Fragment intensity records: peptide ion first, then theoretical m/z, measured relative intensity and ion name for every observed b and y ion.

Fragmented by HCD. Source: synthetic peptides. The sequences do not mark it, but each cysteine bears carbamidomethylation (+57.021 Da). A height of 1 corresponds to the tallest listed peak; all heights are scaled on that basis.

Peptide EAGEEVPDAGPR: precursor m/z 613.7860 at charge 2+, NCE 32
(201.087 0.06) (b2)
(258.108 0.05) (b3)
(272.172 0.01) (y2)
(306.659 0.07) (y6^2)
(329.193 0.04) (y3)
(387.151 0.05) (b4)
(400.230 0.39) (y4)
(515.257 0.03) (y5)
(516.194 0.03) (b5)
(612.310 1.00) (y6)
(615.262 0.01) (b6)
(711.378 0.20) (y7)
(840.421 0.19) (y8)
(969.464 0.03) (y9)
(1026.485 0.14) (y10)

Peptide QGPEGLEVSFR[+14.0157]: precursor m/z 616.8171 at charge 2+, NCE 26
(186.087 0.08) (b2)
(189.135 0.06) (y1)
(283.140 0.02) (b3)
(336.203 0.08) (y2)
(412.183 0.05) (b4)
(423.235 0.44) (y3)
(522.303 0.43) (y4)
(524.277 1.00) (y9^2)
(552.788 0.15) (y10^2)
(582.288 0.04) (b6)
(651.346 0.92) (y5)
(711.331 0.02) (b7)
(764.430 0.28) (y6)
(810.399 0.02) (b8)
(821.452 0.71) (y7)
(950.494 0.09) (y8)
(1047.547 0.20) (y9)
(1104.568 0.07) (y10)

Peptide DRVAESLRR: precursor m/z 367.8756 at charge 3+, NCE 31
(175.119 0.58) (y1)
(222.656 0.07) (y3^2)
(266.172 0.90) (y4^2)
(272.135 0.19) (b2)
(286.145 0.02) (b5^2)
(330.693 0.07) (y5^2)
(331.220 0.03) (y2)
(366.212 0.63) (y6^2)
(371.204 0.27) (b3)
(415.746 1.00) (y7^2)
(442.241 0.44) (b4)
(444.304 0.02) (y3)
(464.254 0.20) (b8^2)
(531.336 0.03) (y4)
(571.283 0.39) (b5)
(658.315 0.10) (b6)
(771.400 0.03) (b7)

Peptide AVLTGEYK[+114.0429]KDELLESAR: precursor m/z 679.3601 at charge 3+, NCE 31
(171.113 0.45) (b2)
(175.119 0.09) (y1)
(284.197 0.14) (b3)
(333.188 0.14) (y3)
(385.245 0.03) (b4)
(462.231 0.23) (y4)
(530.785 0.04) (y9^2)
(575.315 0.24) (y5)
(651.854 0.15) (y10^2)
(688.399 0.13) (y6)
(733.386 0.29) (y11^2)
(797.907 0.07) (y12^2)
(817.441 0.15) (y7)
(826.418 0.71) (y13^2)
(876.942 0.97) (y14^2)
(932.468 0.22) (y8)
(933.484 1.00) (y15^2)
(1060.563 0.21) (y9)
(1302.701 0.04) (y10)

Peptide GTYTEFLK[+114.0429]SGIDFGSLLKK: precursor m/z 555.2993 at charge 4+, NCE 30
(147.113 0.17) (y1)
(159.076 0.47) (b2)
(251.192 0.02) (y4^2)
(275.208 0.14) (y2)
(294.708 0.05) (y5^2)
(322.140 0.02) (b3)
(323.218 0.07) (y6^2)
(388.292 0.13) (y3)
(396.753 0.43) (y7^2)
(423.187 0.05) (b4)
(454.266 0.25) (y8^2)
(469.605 0.24) (y12^3)
(501.376 0.09) (y4)
(507.300 0.16) (y13^3)
(510.808 0.15) (y9^2)
(539.319 0.36) (y10^2)
(552.230 0.02) (b5)
(556.322 0.18) (y14^3)
(582.835 1.00) (y11^2)
(588.408 0.14) (y5)
(599.337 0.06) (y15^3)
(633.019 0.26) (y16^3)
(645.429 0.59) (y6)
(687.374 0.32) (y17^3)
(699.298 0.04) (b6)
(703.904 0.71) (y12^2)
(760.446 0.43) (y13^2)
(792.498 0.37) (y7)
(812.383 0.03) (b7)
(833.980 0.72) (y14^2)
(898.501 0.52) (y15^2)
(907.525 0.55) (y8)
(949.025 0.28) (y16^2)
(1020.609 0.04) (y9)
(1077.630 0.10) (y10)
(1164.662 0.21) (y11)
(1406.800 0.03) (y12)

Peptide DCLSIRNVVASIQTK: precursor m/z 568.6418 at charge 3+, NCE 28
(147.113 0.03) (y1)
(248.160 0.05) (y2)
(276.065 0.42) (b2)
(373.187 0.01) (b6^2)
(376.219 0.04) (y3)
(389.149 0.07) (b3)
(430.208 0.14) (b7^2)
(476.181 0.03) (b4)
(479.742 0.20) (b8^2)
(489.303 0.04) (y4)
(529.277 0.03) (b9^2)
(558.330 0.09) (y10^2)
(576.335 0.18) (y5)
(647.372 0.62) (y6)
(658.388 0.84) (y12^2)
(714.930 1.00) (y13^2)
(745.366 0.03) (b6)
(746.441 0.31) (y7)
(779.406 0.20) (b14^2)
(794.946 0.01) (y14^2)
(859.409 0.14) (b7)
(958.477 0.14) (b8)

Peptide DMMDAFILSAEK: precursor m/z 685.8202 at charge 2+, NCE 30
(147.113 0.09) (y1)
(247.075 0.89) (b2)
(276.155 0.06) (y2)
(347.193 0.10) (y3)
(378.115 0.11) (b3)
(434.225 0.43) (y4)
(493.142 0.10) (b4)
(547.309 0.39) (y5)
(564.179 0.11) (b5)
(660.393 0.40) (y6)
(711.248 0.09) (b6)
(807.461 0.59) (y7)
(878.498 0.52) (y8)
(993.525 1.00) (y9)
(1124.566 0.77) (y10)

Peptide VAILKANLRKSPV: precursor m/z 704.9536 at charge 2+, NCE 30
(118.086 0.08) (y1)
(171.113 0.34) (b2)
(215.139 0.82) (y2)
(284.197 0.89) (b3)
(302.171 0.11) (y3)
(397.281 0.18) (b4)
(430.266 0.07) (y4)
(506.817 0.37) (y9^2)
(554.372 0.15) (b10^2)
(563.359 0.56) (y10^2)
(586.367 0.08) (y5)
(597.888 0.42) (b11^2)
(619.901 0.49) (y11^2)
(655.419 0.55) (y12^2)
(699.451 0.09) (y6)
(813.494 0.39) (y7)
(884.531 1.00) (y8)
(1012.626 0.71) (y9)
(1107.736 0.11) (b10)
(1125.710 0.35) (y10)
(1194.768 0.16) (b11)
(1238.794 0.11) (y11)

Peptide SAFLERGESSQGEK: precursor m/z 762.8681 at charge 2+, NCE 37
(147.113 1.00) (y1)
(159.076 0.48) (b2)
(276.155 0.27) (y2)
(306.145 0.75) (b3)
(333.177 0.84) (y3)
(461.235 0.15) (y4)
(548.271 0.15) (b5)
(635.299 0.13) (y6)
(704.373 0.21) (b6)
(821.364 0.14) (y8)
(890.437 0.43) (b8)
(977.465 0.43) (y9)
(1064.501 0.45) (b10)
(1106.507 0.16) (y10)
(1192.559 0.36) (b11)
(1219.591 0.16) (y11)
(1249.581 0.39) (b12)
(1366.660 0.13) (y12)
(1378.623 0.28) (b13)

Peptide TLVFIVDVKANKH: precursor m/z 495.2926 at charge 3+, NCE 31
(156.077 1.00) (y1)
(215.139 0.97) (b2)
(284.172 0.03) (y2)
(299.177 0.02) (y5^2)
(314.207 0.13) (b3)
(348.711 0.15) (y6^2)
(398.215 0.04) (y3)
(406.225 0.07) (y7^2)
(455.759 0.28) (y8^2)
(461.276 0.02) (b4)
(469.252 0.15) (y4)
(512.301 0.42) (y9^2)
(585.835 0.77) (y10^2)
(597.347 0.13) (y5)
(635.369 0.88) (y11^2)
(691.911 0.05) (y12^2)
(696.415 0.14) (y6)
(811.442 0.29) (y7)
(910.510 0.36) (y8)
(1023.595 0.12) (y9)
(1170.663 0.02) (y10)

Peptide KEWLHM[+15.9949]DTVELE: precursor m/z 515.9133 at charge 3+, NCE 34
(148.060 1.00) (y1)
(258.145 0.03) (b2)
(261.145 0.24) (y2)
(421.205 0.01) (b6^2)
(478.718 0.08) (b7^2)
(529.242 0.21) (b8^2)
(557.308 0.02) (b4)
(578.776 0.14) (b9^2)
(643.298 0.17) (b10^2)
(644.798 0.02) (y10^2)
(694.367 0.03) (b5)
(956.429 0.01) (b7)
(1057.477 0.02) (b8)
(1156.546 0.01) (b9)
(1285.588 0.02) (b10)

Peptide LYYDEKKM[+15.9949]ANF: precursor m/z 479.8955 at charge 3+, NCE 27
(166.086 0.10) (y1)
(277.155 0.13) (b2)
(280.129 0.03) (y2)
(351.166 0.01) (y3)
(377.699 0.01) (y6^2)
(442.221 0.13) (y7^2)
(499.734 0.12) (y8^2)
(555.245 0.02) (b4)
(579.779 0.01) (b9^2)
(581.266 1.00) (y9^2)
(626.297 0.04) (y5)
(636.800 0.02) (b10^2)
(662.798 0.82) (y10^2)
(754.392 0.03) (y6)
(883.434 0.04) (y7)
(998.461 0.06) (y8)

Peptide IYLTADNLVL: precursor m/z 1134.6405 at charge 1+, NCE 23
(277.155 0.02) (b2)
(390.239 0.02) (b3)
(491.286 0.03) (b4)
(562.324 0.05) (b5)
(644.361 0.04) (y6)
(677.350 0.11) (b6)
(745.409 0.09) (y7)
(791.393 0.28) (b7)
(858.493 0.07) (y8)
(904.477 1.00) (b8)
(1003.546 0.78) (b9)